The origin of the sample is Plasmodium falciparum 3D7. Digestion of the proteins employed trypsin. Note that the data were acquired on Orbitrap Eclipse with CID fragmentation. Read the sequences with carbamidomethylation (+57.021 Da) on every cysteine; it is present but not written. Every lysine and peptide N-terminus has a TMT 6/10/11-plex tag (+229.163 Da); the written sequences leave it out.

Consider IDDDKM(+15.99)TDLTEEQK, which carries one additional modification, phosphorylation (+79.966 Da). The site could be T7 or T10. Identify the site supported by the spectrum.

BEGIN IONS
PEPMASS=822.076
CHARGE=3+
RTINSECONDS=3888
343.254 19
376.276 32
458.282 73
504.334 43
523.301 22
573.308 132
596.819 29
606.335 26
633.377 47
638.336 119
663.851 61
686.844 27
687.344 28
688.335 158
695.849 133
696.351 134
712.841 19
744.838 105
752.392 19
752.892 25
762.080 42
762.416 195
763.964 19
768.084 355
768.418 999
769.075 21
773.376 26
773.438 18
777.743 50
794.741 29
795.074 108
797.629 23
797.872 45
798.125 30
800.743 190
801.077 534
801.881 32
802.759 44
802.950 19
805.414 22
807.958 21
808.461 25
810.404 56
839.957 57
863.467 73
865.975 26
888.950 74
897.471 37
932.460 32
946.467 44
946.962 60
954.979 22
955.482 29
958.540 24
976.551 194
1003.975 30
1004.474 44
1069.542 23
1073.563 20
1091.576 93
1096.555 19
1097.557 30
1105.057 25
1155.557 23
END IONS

Take b8 2+ at 744.838, y6 at 976.551 and y7 at 1091.576: this evidence fits T7 and not T10. So it is T7: IDDDKM(+15.99)T(+79.97)DLTEEQK.

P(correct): 99%
What each peak is: 343.254 -> b1 | 376.276 -> y1 | 458.282 -> b2 | 504.334 -> y2 | 523.301 -> b5 2+ | 573.308 -> b3 | 596.819 -> b6 2+ | 633.377 -> y3 | 638.336 -> b7-H3PO4 2+ | 688.335 -> b4 | 695.849 -> b8-H3PO4 2+ | 696.351 -> b8-H3PO4 2+ isotope | 744.838 -> b8 2+ | 752.392 -> b9-H3PO4 2+ | 752.892 -> b9-H3PO4 2+ isotope | 762.416 -> y4 | 800.743 -> precursor-CH4SO 3+ | 801.077 -> precursor-CH4SO 3+ isotope | 839.957 -> y10-H3PO4 2+ | 863.467 -> y5 | 888.950 -> y10 2+ | 897.471 -> y11-H3PO4 2+ | 946.467 -> y11 2+ | 946.962 -> y11 2+ isotope | 954.979 -> y12-H3PO4 2+ | 955.482 -> y12-H3PO4 2+ isotope | 958.540 -> y6-H2O | 976.551 -> y6 | 1003.975 -> y12 2+ | 1004.474 -> y12 2+ isotope | 1073.563 -> y7-H2O | 1091.576 -> y7